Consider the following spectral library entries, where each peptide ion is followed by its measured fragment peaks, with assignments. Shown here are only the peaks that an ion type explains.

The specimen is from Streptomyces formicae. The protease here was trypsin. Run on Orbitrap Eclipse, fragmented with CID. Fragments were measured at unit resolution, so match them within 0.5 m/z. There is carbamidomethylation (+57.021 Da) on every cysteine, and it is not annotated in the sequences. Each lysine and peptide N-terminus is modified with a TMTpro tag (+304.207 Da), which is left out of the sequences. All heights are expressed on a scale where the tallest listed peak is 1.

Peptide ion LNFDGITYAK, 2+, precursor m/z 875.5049
418.33 : 0.26 = b1
451.33 : 0.29 = y1
522.39 : 0.30 = y2
532.33 : 0.14 = b2
685.43 : 0.29 = y3
786.50 : 0.52 = y4
794.41 : 0.98 = b4
795.33 : 0.15 = b4 iso1
851.45 : 0.14 = b5
866.46 : 0.18 = p-H2O^2
956.64 : 1.00 = y6
957.53 : 0.13 = y6 iso1
964.52 : 0.43 = b6
1065.52 : 0.23 = b7
1071.55 : 0.28 = y7
1218.67 : 0.17 = y8
1228.59 : 0.23 = b8
1299.61 : 0.32 = b9
1332.66 : 0.61 = y9
Est. probability: 99%